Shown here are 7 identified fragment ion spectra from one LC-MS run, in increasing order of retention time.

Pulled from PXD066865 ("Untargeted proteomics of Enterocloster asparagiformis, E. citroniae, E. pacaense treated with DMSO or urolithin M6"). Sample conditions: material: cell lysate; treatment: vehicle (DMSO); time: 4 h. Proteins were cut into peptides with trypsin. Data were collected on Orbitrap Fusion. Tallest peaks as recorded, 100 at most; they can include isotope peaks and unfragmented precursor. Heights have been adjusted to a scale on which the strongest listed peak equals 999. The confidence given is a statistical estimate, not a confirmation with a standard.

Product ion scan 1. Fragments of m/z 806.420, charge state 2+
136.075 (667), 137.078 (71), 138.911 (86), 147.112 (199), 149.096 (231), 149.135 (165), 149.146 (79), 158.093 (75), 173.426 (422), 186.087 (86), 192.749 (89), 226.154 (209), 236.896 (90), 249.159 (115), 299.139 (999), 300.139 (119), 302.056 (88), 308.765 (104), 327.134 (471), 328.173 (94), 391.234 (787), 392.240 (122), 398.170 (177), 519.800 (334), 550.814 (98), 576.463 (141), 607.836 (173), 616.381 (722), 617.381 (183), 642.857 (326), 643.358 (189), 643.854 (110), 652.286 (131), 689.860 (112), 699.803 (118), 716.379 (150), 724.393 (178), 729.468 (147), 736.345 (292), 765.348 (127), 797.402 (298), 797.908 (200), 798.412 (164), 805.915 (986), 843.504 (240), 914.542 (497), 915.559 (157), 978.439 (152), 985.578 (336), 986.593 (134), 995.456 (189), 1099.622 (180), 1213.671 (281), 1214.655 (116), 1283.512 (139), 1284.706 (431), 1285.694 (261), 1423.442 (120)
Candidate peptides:
1. YYANNAANLPKPFK with an M+1 precursor	99%
Fragment ions: 147.112 y1, 391.234 y3, 616.381 y5, 729.468 y6, 843.504 y7, 914.542 y8, 985.578 y9, 1099.622 y10, 1213.671 y11, 1284.706 y12, 642.857 y12^2+, 724.393 y13^2+, 327.134 b2, 398.170 b3, 995.456 b9, 978.439 b9-NH3, 299.139 a2, 797.402 prec-NH3^2+, 805.915 prec^2+, 158.093 internal AN-CO, 186.087 internal AN, 226.154 internal PK, 136.075 immonium Y, 137.078 immonium Y isotope, 300.139 a2 isotope, 392.240 y3 isotope, 617.381 y5 isotope, 643.358 y12^2+ isotope, 643.854 y12^2+ 2nd isotope, 797.908 prec-NH3^2+ isotope, 798.412 prec-NH3^2+ 2nd isotope

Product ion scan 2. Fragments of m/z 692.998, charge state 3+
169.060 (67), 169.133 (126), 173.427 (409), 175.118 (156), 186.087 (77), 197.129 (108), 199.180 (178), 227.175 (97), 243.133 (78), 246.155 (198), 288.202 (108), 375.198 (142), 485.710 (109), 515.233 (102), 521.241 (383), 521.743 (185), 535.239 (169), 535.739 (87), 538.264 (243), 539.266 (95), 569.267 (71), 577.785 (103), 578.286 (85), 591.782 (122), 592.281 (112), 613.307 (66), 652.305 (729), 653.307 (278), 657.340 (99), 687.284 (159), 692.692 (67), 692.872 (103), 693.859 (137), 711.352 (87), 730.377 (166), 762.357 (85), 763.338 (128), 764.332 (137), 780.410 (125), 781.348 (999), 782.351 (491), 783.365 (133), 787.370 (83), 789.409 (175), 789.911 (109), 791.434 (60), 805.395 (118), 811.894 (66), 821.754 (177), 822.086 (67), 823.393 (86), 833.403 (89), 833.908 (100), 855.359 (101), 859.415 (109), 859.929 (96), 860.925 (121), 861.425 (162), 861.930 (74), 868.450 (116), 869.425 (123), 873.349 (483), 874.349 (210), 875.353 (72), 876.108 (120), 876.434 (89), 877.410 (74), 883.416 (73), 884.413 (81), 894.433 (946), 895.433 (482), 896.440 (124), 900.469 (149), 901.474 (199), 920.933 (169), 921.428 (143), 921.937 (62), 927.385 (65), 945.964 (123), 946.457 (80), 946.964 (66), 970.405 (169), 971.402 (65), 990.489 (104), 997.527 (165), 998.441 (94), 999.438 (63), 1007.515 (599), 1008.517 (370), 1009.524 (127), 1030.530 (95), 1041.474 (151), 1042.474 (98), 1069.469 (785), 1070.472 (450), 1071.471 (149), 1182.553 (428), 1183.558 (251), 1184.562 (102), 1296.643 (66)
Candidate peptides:
1. ADGDWRGDPVLLENYEAR with an M+1 precursor	99%
Fragment ions: 175.118 y1, 246.155 y2, 375.198 y3, 538.264 y4, 652.305 y5, 781.348 y6, 894.433 y7, 1007.515 y8, 873.349 b8, 970.405 b9, 485.710 b9^2+, 1069.469 b10, 535.239 b10^2+, 1182.553 b11, 591.782 b11^2+, 521.241 y4-NH3, 763.338 y6-H2O, 877.410 y7-NH3, 990.489 y8-NH3, 169.060 b2-H2O, 1041.474 a10, 169.133 internal PV-CO, 197.129 internal PV, 199.180 internal LL-CO, 227.175 internal LL, 243.133 internal LE, 515.233 internal GDWR, 535.739 b10^2+ isotope, 539.266 y4 isotope, 592.281 b11^2+ isotope, 653.307 y5 isotope, 782.351 y6 isotope, 874.349 b8 isotope, 875.353 b8 2nd isotope, 895.433 y7 isotope, 896.440 y7 2nd isotope, 971.402 b9 isotope, 1008.517 y8 isotope, 1009.524 y8 2nd isotope, 1042.474 a10 isotope, 1070.472 b10 isotope, 1071.471 b10 2nd isotope, 1183.558 b11 isotope, 1184.562 b11 2nd isotope

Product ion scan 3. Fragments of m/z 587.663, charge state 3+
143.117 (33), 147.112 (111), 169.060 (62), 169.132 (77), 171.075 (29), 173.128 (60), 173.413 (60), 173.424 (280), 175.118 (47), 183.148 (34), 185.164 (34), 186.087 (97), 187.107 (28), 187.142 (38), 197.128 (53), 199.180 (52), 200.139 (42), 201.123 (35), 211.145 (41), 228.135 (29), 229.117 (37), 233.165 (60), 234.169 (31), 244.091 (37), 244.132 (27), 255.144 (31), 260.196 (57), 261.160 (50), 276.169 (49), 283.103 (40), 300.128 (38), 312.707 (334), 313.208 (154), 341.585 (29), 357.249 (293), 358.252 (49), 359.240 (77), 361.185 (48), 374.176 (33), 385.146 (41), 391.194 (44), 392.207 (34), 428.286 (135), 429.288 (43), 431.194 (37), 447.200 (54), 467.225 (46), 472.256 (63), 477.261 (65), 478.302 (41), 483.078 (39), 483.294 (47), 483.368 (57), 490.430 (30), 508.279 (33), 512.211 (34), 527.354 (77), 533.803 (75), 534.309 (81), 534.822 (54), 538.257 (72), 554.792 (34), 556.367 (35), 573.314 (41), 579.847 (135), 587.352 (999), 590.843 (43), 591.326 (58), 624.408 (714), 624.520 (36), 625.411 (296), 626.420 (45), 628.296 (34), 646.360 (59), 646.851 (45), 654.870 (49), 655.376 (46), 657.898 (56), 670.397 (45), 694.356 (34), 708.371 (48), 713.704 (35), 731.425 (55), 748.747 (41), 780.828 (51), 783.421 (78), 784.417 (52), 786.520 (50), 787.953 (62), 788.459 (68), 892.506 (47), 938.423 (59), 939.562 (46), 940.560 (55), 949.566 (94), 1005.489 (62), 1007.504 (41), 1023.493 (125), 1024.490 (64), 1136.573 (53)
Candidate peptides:
1. ANNFVFKDSLPVAPLK with an M+1 precursor	99%
Fragment ions: 147.112 y1, 260.196 y2, 357.249 y3, 428.286 y4, 527.354 y5, 624.408 y6, 312.707 y6^2+, 787.953 y14^2+, 186.087 b2, 300.128 b3, 447.200 b4, 1023.493 b9, 1136.573 b10, 169.060 b2-NH3, 283.103 b3-NH3, 1005.489 b9-H2O, 361.185 internal NFV, 391.194 internal FKD, 478.302 internal PVAPL, 313.208 y6^2+ isotope, 358.252 y3 isotope, 429.288 y4 isotope, 625.411 y6 isotope, 626.420 y6 2nd isotope, 788.459 y14^2+ isotope, 1024.490 b9 isotope

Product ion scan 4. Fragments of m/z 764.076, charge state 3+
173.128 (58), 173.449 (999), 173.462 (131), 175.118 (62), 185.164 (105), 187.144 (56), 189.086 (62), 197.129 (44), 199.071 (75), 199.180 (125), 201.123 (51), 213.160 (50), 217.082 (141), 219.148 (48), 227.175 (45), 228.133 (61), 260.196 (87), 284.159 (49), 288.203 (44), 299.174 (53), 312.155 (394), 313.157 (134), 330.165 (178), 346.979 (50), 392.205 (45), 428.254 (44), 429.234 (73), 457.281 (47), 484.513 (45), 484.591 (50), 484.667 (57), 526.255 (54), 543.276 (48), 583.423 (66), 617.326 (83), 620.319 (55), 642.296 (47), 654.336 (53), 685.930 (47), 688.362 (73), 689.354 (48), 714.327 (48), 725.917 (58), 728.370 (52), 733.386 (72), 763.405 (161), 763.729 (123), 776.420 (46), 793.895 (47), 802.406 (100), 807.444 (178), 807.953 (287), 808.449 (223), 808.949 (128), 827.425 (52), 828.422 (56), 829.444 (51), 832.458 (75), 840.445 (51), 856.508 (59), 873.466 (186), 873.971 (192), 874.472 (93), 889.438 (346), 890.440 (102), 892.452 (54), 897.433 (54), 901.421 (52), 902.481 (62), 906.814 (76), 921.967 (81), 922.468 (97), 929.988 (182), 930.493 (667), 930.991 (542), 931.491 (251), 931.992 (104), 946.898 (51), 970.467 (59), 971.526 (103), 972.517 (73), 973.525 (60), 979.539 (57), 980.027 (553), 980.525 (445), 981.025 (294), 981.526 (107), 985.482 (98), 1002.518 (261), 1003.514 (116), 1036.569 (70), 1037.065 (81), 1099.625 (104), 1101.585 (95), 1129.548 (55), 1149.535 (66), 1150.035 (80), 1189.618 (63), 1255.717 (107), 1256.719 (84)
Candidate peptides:
1. DTIVNMGGMIGVKDGESPLILK with an M+3 precursor	99%
Fragment ions: 260.196 y2, 187.144 y3^2+, 583.423 y5, 856.508 y8, 971.526 y9, 1099.625 y10, 1255.717 y12, 807.444 y16^2+, 929.988 y18^2+, 979.539 y19^2+, 217.082 b2, 330.165 b3, 429.234 b4, 543.276 b5, 901.421 b18^2+, 199.071 b2-H2O, 312.155 b3-H2O, 526.255 b5-NH3, 189.086 a2, 313.157 b3-H2O isotope, 807.953 y16^2+ isotope, 808.449 y16^2+ 2nd isotope, 808.949 y16^2+ 3rd isotope, 930.493 y18^2+ isotope, 930.991 y18^2+ 2nd isotope, 931.491 y18^2+ 3rd isotope, 1256.719 y12 isotope

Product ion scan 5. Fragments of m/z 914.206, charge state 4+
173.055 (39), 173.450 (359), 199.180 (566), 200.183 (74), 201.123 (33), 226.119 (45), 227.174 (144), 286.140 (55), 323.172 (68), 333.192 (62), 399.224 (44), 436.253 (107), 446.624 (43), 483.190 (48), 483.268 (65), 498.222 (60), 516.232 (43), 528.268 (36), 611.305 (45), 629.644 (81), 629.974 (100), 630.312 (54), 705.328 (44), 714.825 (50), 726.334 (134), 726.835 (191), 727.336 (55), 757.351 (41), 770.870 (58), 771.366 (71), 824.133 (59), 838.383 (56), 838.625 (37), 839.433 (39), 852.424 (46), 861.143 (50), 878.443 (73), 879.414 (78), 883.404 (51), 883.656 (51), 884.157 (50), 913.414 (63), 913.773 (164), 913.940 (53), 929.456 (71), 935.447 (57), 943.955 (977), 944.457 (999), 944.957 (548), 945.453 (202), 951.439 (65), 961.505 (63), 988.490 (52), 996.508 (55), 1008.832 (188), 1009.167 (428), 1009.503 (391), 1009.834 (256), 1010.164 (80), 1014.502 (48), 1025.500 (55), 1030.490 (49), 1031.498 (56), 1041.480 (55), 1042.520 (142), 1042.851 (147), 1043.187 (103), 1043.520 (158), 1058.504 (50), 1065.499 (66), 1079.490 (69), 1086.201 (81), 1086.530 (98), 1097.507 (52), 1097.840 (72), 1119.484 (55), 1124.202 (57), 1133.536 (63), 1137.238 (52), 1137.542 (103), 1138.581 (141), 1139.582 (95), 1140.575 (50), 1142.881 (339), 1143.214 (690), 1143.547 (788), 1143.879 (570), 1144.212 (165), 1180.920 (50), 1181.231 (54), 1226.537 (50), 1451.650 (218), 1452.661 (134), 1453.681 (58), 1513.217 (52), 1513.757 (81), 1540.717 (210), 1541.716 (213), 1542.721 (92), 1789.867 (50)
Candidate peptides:
1. IIGDETPITC[+58.0055]RPADLIPPQLPQFEKEC[+58.0055]AQWK with an M+1 precursor	90%
Fragment ions: 333.192 y2, 1079.490 y8, 1226.537 y9, 1451.650 y11, 726.334 y11^2+, 1789.867 y14, 943.955 y15^2+, 629.644 y15^3+, 1008.832 y25^3+, 1042.520 y26^3+, 1142.881 y29^3+, 227.174 b2, 399.224 b4, 528.268 b5, 1540.717 b14, 770.870 b14^2+, 838.383 y13-NH3^2+, 935.447 y15-NH3^2+, 611.305 b6-H2O, 199.180 a2, 173.055 internal GD, 226.119 internal PQ, 286.140 internal IGD, 323.172 internal PPQ, 436.253 internal IPPQ, 200.183 a2 isotope, 629.974 y15^3+ isotope, 630.312 y15^3+ 2nd isotope, 726.835 y11^2+ isotope, 727.336 y11^2+ 2nd isotope, 771.366 b14^2+ isotope, 944.457 y15^2+ isotope, 944.957 y15^2+ 2nd isotope, 945.453 y15^2+ 3rd isotope, 1009.167 y25^3+ isotope, 1009.503 y25^3+ 2nd isotope, 1009.834 y25^3+ 3rd isotope, 1042.851 y26^3+ isotope, 1043.187 y26^3+ 2nd isotope, 1043.520 y26^3+ 3rd isotope, 1143.214 y29^3+ isotope, 1143.547 y29^3+ 2nd isotope, 1143.879 y29^3+ 3rd isotope, 1452.661 y11 isotope, 1541.716 b14 isotope, 1542.721 b14 2nd isotope

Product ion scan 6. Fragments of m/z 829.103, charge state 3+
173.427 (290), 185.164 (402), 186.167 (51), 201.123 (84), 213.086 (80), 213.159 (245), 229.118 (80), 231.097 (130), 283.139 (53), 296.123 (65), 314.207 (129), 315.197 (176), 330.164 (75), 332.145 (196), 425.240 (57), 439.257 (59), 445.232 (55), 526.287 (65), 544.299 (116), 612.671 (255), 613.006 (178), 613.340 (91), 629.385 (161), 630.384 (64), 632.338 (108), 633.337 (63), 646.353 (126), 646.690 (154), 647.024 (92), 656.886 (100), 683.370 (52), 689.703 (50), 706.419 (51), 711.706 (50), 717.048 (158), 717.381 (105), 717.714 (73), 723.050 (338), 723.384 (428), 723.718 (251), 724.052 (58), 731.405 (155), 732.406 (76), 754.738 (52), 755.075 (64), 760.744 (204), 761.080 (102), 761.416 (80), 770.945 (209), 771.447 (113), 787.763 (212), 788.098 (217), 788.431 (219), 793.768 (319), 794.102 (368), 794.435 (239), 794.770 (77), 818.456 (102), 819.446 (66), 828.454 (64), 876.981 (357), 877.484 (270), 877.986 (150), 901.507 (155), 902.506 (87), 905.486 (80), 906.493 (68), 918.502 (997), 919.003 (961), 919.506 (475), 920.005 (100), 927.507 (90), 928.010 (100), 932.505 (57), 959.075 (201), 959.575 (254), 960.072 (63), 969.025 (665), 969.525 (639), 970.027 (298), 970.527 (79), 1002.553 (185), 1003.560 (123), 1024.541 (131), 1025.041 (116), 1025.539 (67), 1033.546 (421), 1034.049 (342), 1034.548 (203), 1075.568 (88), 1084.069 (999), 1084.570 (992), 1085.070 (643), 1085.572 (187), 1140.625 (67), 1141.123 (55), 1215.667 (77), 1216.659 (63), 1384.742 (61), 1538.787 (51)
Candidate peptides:
1. DLTPSMTAGINPANVTGIVTELGGR with an M+1 precursor	85%
2. something else	15%
Fragment ions: 632.338 y6, 731.405 y7, 901.507 y9, 1002.553 y10, 1215.667 y12, 229.118 b2, 330.164 b3, 683.370 y14-H2O^2+, 201.123 a2, 633.337 y6 isotope, 732.406 y7 isotope, 902.506 y9 isotope, 1003.560 y10 isotope

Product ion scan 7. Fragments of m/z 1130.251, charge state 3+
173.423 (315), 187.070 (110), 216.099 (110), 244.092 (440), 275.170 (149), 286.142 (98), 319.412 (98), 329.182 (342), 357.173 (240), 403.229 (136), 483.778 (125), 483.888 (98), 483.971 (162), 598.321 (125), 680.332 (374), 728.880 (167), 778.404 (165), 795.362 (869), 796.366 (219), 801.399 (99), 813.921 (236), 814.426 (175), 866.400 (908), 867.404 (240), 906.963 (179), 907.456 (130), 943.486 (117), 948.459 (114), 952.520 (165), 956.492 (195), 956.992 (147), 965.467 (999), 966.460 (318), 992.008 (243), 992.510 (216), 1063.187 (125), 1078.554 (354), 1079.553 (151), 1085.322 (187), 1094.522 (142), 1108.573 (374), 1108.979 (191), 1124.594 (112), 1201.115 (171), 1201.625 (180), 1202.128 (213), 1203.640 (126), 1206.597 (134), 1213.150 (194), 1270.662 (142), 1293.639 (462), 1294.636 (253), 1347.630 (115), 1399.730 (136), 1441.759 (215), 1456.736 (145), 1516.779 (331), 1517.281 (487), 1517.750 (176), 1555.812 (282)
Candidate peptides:
1. DAGIPTFLIDREINAEGVAISQIVAN(+0.98)NYQGAK	95%
Fragment ions: 275.170 y3, 403.229 y4, 680.332 y6, 795.362 y7, 866.400 y8, 965.467 y9, 1078.554 y10, 1206.597 y11, 1293.639 y12, 1516.779 y28^2+, 187.070 b2, 244.092 b3, 357.173 b4, 1441.759 b13, 1555.812 b14, 778.404 b14^2+, 813.921 b15^2+, 906.963 b17^2+, 956.492 b18^2+, 992.008 b19^2+, 1203.640 b23-H2O^2+, 216.099 a3, 329.182 a4, 796.366 y7 isotope, 814.426 b15^2+ isotope, 867.404 y8 isotope, 956.992 b18^2+ isotope, 992.510 b19^2+ isotope, 1079.553 y10 isotope, 1294.636 y12 isotope, 1517.281 y28^2+ isotope